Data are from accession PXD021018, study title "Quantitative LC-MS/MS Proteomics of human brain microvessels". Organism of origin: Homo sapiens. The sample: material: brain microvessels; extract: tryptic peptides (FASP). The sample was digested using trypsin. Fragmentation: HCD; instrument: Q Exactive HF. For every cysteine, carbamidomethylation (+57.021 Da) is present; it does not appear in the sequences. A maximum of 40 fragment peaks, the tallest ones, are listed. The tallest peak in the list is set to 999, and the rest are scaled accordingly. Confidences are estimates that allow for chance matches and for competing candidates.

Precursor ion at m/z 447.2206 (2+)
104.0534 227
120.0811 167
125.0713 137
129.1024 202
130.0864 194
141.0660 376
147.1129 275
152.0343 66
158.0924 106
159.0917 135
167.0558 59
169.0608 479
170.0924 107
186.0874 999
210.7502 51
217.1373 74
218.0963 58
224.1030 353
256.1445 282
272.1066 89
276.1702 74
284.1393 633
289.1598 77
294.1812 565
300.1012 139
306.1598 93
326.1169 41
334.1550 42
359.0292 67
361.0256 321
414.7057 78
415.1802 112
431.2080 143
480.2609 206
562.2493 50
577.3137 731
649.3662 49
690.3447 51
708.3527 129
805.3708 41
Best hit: ANMPWFK - 99%
Formula: C43H60N10O9S
Error: +0.1 ppm
Intensity explained: 76%
Backbone bonds with an ion: 5 of 6
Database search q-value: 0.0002
Neutral mass: 892.427 Da
Specificity: one end was not made by the enzyme
Residues the ladder does not order: A1-N2
Marked peaks:
186.0874: b2
577.3137: y4
284.1393: PW internal
294.1812: y2
169.0608: b2-NH3
256.1445: PW-CO internal
147.1129: y1
104.0534: Imm-M
480.2609: y3
129.1024: y1-H2O
130.0864: y1-NH3
120.0811: Imm-F
431.2080: PWF internal
300.1012: b3-NH3
159.0917: Imm-W
708.3527: y5
415.1802: MPW internal
158.0924: a2
306.1598: WF-CO internal
289.1598: y4^2+
276.1702: y2-H2O
562.2493: MPWF internal
334.1550: WF internal
805.3708: y6-NH3